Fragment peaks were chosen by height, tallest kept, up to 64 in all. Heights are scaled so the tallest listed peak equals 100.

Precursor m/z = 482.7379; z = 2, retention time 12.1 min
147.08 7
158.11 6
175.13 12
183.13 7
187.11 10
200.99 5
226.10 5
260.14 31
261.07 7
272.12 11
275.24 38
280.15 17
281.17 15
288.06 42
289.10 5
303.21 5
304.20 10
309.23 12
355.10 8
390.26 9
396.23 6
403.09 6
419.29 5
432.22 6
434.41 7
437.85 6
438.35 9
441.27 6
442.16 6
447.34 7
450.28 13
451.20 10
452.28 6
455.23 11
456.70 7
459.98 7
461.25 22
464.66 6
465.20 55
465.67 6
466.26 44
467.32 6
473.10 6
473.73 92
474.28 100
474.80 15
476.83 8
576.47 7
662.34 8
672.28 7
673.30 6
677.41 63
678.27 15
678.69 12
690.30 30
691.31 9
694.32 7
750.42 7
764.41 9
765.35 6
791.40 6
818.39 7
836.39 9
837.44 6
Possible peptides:
#1 TWTDADKK: high, 99%
Molecular formula: C42H65N11O15 | Theoretical neutral mass: 963.4662 Da | Precursor error: -5.1 ppm | Backbone bonds with an ion: 7 of 7 | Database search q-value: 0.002 | Protein: Uncharacterized protein (AB1Y20_006829, A0AB34IZZ9) | Species: Prymnesium parvum | Order taken from the database: none
Ions assigned:
147.08,y1
260.14,a2
275.24,y2
288.06,b2
390.26,y3
432.22,y7++
461.25,y4
473.73,prec-H2O++
576.47,y5
662.34,a6
672.28,b6-H2O
677.41,y6
678.27,y6 isotope
690.30,b6
691.31,b6 isotope
818.39,b7

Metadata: Organism of origin: Prymnesium parvum. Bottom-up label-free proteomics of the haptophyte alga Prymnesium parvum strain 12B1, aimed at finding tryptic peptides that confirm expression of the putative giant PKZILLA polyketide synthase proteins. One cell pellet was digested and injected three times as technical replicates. Sample details: strain: 12B1; material: lyophilized cell pellet; extract: tryptic peptides (urea/SDS lysate). Digestion was done with trypsin. Instrument: Orbitrap Fusion, CID. The fragment scans are low resolution (about ±0.5 m/z).